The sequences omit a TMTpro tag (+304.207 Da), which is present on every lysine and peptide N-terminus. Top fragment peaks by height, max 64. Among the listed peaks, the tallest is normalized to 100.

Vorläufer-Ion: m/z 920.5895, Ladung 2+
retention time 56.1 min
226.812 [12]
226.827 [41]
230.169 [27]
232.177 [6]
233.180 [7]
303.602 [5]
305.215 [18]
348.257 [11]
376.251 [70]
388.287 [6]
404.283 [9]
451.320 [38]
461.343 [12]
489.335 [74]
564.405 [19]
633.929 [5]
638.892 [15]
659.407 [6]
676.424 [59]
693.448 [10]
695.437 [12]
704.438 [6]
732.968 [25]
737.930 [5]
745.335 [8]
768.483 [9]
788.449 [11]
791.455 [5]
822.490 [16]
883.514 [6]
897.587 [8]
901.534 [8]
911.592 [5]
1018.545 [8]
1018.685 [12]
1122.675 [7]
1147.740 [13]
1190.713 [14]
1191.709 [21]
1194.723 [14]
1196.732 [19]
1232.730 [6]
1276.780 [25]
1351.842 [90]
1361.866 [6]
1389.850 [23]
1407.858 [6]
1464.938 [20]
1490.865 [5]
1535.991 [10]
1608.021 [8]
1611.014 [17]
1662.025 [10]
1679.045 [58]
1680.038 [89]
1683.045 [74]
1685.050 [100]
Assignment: ALPKEEIK, probability 99%
Modified residues: only the fixed ones | Calculated mass: 1839.1651 Da | Precursor error: -0.4 ppm | Backbone bonds with an ion: 6 of 7 | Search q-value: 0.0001 | Protein's organism: Bdellovibrio bacteriovorus | Stretches of unproven order: P3-K4
Peak identities:
1351.84 → y6
489.34 → b2
376.25 → b1
676.42 → y6++
451.32 → y1
1276.78 → b6
732.97 → y7++
1389.85 → b7
1464.94 → y7
564.41 → y2
305.22 → whole tag
822.49 → y4
638.89 → b6++
1147.74 → b5
461.34 → a2
695.44 → b7++
1018.69 → b4
348.26 → a1
788.45 → int PKEE
693.45 → y3
901.53 → int PKEEI
1361.87 → a7
659.41 → int PKE
911.59 → prec-H2O++

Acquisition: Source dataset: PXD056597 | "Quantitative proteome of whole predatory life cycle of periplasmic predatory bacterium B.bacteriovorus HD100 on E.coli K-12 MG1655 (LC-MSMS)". Organism: Bdellovibrio bacteriovorus HD100. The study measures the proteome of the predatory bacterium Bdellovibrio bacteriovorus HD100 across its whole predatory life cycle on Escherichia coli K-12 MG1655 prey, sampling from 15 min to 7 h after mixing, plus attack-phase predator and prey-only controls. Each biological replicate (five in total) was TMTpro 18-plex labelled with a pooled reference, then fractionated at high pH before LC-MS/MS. Protein digestion was performed with trypsin. What were the spectra measured on? Orbitrap Fusion Lumos.